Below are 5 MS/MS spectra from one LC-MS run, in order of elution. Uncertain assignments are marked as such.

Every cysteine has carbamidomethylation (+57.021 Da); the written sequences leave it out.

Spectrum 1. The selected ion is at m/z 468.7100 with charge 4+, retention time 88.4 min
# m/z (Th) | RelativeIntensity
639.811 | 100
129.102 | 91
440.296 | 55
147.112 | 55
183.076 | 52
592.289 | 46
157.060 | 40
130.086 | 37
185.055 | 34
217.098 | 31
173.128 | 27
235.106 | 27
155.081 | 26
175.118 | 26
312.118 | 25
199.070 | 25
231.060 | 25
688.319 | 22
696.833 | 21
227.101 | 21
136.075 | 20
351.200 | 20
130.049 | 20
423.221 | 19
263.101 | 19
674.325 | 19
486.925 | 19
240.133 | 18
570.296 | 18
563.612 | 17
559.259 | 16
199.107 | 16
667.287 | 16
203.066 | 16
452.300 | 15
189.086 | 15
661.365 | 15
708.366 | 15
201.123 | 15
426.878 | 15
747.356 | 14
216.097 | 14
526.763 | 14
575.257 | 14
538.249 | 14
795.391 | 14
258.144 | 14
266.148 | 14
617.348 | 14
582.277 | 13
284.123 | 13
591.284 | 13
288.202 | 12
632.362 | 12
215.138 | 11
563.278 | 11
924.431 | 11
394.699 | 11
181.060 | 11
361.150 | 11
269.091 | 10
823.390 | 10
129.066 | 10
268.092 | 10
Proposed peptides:
#1 FDDTNPEKEKEDFEK with an M+1 precursor (fair, 65%)
#2 FDDTN(+0.98)PEKEKEDFEK (speculative, 20%)
Protein match: Bifunctional glutamate/proline--tRNA ligase (EPRS1, P07814)
Labelled peaks (best match): 639.81 = y10++, 129.10 = y1-H2O+, 147.11 = y1+, 130.09 = y1-NH3+, 235.11 = a2+, 688.32 = y11-NH3++, 696.83 = y11++, 423.22 = y3+, 263.10 = b2+, 667.29 = y5+, 426.88 = y10+++, 747.36 = y12++, 526.76 = y8++, 575.26 = y14+++, 538.25 = y4+, 795.39 = y6+, 258.14 = y2-H2O+, 582.28 = y9-H2O++, 591.28 = y9++, 924.43 = y7+

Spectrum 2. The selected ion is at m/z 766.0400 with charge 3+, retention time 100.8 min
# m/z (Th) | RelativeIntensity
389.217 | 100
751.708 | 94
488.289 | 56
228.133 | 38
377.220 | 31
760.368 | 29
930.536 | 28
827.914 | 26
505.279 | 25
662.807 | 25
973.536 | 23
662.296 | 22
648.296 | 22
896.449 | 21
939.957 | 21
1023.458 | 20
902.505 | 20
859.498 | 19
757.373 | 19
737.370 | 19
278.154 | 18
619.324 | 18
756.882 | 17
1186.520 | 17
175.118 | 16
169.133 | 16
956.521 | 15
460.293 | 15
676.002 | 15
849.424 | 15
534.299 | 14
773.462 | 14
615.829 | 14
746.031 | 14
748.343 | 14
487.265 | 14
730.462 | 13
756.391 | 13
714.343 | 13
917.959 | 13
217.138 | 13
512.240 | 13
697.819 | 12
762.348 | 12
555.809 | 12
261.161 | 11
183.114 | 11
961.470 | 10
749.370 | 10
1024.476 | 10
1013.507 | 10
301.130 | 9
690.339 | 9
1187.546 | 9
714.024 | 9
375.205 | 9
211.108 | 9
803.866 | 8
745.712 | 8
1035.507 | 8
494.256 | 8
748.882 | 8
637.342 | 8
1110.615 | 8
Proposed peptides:
#1 LNFSHGTHEYHAETIK(+43.01)NVR (firm, 98%)
Elemental formula: C100H150N32O31
Protein match: Pyruvate kinase PKM (PKM, P14618)
Labelled peaks: 228.13 = b2+, 760.37 = prec-NH3+++, 973.54 = y8+, 662.30 = b11++, 1023.46 = b9+, 902.51 = y7+, 757.37 = b7+, 1186.52 = b10+, 175.12 = y1+, 956.52 = y8-NH3+, 849.42 = y14++, 773.46 = y6+, 917.96 = y15++, 512.24 = b9++, 697.82 = b12++, 762.35 = b13++, 555.81 = y9++, 961.47 = y16++, 690.34 = y17+++, 375.21 = b3+, 211.11 = b2-NH3+, 803.87 = b14-H2O++, 637.34 = y10++, 1110.62 = y9+

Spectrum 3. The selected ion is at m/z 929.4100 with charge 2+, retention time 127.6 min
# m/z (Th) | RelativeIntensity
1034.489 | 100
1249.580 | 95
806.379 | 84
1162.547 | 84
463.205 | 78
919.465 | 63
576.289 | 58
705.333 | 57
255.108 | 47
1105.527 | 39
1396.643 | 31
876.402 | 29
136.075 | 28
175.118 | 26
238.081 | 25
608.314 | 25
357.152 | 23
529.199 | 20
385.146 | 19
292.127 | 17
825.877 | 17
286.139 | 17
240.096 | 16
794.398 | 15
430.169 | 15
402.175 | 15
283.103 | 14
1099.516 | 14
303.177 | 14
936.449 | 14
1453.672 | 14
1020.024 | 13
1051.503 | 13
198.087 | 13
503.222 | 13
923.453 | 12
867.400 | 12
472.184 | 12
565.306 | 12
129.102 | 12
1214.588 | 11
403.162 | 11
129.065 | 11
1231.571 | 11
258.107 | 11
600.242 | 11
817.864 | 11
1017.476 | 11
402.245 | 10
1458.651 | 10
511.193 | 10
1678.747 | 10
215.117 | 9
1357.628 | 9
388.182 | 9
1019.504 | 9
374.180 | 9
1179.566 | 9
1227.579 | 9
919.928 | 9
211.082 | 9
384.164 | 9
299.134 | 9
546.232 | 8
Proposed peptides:
#1 (+42.01)-M(+15.99)TNGFSGADLTEICQR (firm, 99%)
Elemental formula: C75H120N22O29S2
Protein match: Transitional endoplasmic reticulum ATPase (VCP, P55072)
Labelled peaks: 1034.49 = y8+, 1249.58 = y11+, 806.38 = y6+, 1162.55 = y10+, 463.21 = y3+, 919.47 = y7+, 576.29 = y4+, 705.33 = y5+, 1105.53 = y9+, 1396.64 = y12+, 175.12 = y1+, 292.13 = int. GFS, 825.88 = y15-H2O++, 303.18 = y2+, 1453.67 = y13+, 403.16 = int. EIC, 129.07 = int. GA, 1231.57 = y11-H2O+

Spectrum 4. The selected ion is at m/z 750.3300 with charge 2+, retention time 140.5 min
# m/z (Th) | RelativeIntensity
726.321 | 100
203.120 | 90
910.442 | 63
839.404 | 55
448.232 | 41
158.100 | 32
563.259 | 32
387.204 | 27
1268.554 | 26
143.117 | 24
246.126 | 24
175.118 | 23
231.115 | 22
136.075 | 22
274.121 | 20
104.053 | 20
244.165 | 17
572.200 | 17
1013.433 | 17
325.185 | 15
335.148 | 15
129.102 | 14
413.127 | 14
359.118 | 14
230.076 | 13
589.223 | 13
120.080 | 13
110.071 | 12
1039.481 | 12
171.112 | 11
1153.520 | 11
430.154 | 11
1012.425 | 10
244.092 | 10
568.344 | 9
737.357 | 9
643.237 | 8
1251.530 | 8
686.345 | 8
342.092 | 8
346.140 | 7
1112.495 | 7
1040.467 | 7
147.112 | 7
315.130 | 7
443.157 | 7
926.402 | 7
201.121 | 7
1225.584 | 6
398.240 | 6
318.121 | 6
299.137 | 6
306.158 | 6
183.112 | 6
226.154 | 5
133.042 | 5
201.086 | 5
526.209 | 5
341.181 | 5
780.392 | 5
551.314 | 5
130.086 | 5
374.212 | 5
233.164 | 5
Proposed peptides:
#1 MVDNEAIYDICR with an M+1 precursor (good, 90%)
Elemental formula: C62H99N17O22S2
Labelled peaks: 726.32 = y5+, 203.12 = a2+, 910.44 = y7+, 839.40 = y6+, 448.23 = y3+, 563.26 = y4+, 1268.55 = y10+, 246.13 = int. IC-CO, 175.12 = y1+, 231.12 = b2+, 136.08 = imm(Y), 274.12 = int. IC, 104.05 = imm(M), 572.20 = b5-NH3+, 335.15 = y2+, 359.12 = int. DNE, 230.08 = int. DN, 589.22 = b5+, 1039.48 = y8+, 1153.52 = y9+, 430.15 = int. DNEA, 244.09 = int. NE, 643.24 = b6-NH3+, 1251.53 = y10-NH3+, 346.14 = b3+, 315.13 = int. NEA, 443.16 = b4-NH3+, 318.12 = y2-NH3+, 133.04 = imm(C(cam)), 201.09 = int. EA

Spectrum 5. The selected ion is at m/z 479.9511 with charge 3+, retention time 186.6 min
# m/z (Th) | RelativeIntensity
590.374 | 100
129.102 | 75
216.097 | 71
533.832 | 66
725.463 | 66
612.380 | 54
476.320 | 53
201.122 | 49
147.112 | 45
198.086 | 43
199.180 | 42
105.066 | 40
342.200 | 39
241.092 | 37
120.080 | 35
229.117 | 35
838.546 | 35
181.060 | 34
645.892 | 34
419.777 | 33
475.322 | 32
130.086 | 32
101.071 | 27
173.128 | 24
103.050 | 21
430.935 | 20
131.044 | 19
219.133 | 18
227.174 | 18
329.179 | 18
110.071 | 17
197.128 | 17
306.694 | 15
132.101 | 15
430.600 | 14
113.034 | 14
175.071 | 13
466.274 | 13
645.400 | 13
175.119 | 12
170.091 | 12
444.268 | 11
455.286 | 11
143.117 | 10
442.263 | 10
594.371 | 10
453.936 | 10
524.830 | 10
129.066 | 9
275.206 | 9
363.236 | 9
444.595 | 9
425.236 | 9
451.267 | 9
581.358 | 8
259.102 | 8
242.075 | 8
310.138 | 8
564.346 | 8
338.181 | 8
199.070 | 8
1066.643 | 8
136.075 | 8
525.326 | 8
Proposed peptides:
#1 (+43.01)-SQLDIIIHSLKK (firm, 99%)
Elemental formula: C64H112N18O19
Protein match: X-ray repair cross-complementing protein 5 (XRCC5, P13010)
Labelled peaks: 590.37 = y10++, 129.10 = y1-H2O+, 533.83 = y9++, 725.46 = y6+, 612.38 = y5+, 476.32 = y8++, 201.12 = int. SL, 147.11 = y1+, 199.18 = int. II-CO, 342.20 = int. LDI, 241.09 = b2-H2O+, 229.12 = int. LD, 838.55 = y7+, 645.89 = y11-NH3++, 419.78 = y7++, 475.32 = y4+, 130.09 = y1-NH3+, 101.07 = imm(Q), 173.13 = int. SL-CO, 103.05 = a1+, 131.04 = b1+, 227.17 = int. II, 110.07 = imm(H), 306.69 = y5++, 466.27 = int. HSLK, 645.40 = y11-H2O++, 455.29 = int. LDII, 594.37 = y5-H2O+, 524.83 = y9-H2O++, 275.21 = y2+, 363.24 = y6++, 451.27 = int. IIHS, 259.10 = b2+, 242.08 = b2-NH3+, 338.18 = int. IHS

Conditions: Taxon: Homo sapiens. Conditions of this sample: material: glioblastoma cell line cells. Precursors were fragmented using HCD.